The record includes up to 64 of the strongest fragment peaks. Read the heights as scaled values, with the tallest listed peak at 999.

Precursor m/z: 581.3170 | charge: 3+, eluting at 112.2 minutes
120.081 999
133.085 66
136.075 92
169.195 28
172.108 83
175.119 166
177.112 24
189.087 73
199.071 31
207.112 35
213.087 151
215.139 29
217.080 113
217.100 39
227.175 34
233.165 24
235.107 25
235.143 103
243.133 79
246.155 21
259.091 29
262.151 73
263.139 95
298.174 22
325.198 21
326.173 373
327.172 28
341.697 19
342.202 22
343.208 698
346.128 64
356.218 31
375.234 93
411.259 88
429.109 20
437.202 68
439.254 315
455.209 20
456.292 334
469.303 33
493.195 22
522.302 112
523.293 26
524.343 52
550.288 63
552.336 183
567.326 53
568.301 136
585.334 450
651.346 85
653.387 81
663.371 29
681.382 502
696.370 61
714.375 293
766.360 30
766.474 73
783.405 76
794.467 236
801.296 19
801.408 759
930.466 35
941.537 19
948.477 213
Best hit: PDLLIELFSEEIPAR (very high, 99%)
PTMs: none | Chemical formula: C80H128N18O25 | Theoretical neutral mass: 1740.9298 Da | Explained intensity: 86% | Bond coverage: 13 of 14 | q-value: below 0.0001 | Organism: Paracoccus denitrificans | Precursor neutral mass: 1740.929 Da | Order not fixed by the main ion series: P1-D2
Peaks accounted for:
- 120.081: imm(F)
- 172.108: y3 2+
- 175.119: y1
- 189.087: internal SE-CO
- 199.071: internal SE-H2O
- 207.112: internal FS-CO
- 213.087: b2
- 215.139: internal IE-CO
- 217.080: internal SE
- 227.175: internal LL
- 235.107: internal FS
- 243.133: internal IE
- 246.155: y2
- 259.091: internal EE
- 298.174: a3
- 325.198: y3-H2O
- 326.173: b3
- 342.202: internal DLL
- 343.208: y3
- 356.218: internal LIE
- 411.259: a4
- 439.254: b4
- 456.292: y4
- 469.303: internal LLIE
- 493.195: internal FSEE
- 524.343: a5
- 552.336: b5
- 567.326: y5-H2O
- 568.301: y5-NH3
- 585.334: y5
- 653.387: a6
- 663.371: b6-H2O
- 681.382: b6
- 696.370: y6-H2O
- 714.375: y6
- 766.474: a7
- 783.405: y7-H2O
- 794.467: b7
- 801.408: y7
- 930.466: y8-H2O
- 941.537: b8
- 948.477: y8

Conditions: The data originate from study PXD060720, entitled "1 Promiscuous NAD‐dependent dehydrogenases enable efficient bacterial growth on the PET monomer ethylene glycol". The analysed material came from Paracoccus denitrificans SD1. Sample details: material: cells. The enzyme used for digestion was trypsin. The measurements used Orbitrap Exploris 480 as the mass spectrometer and HCD for fragmentation.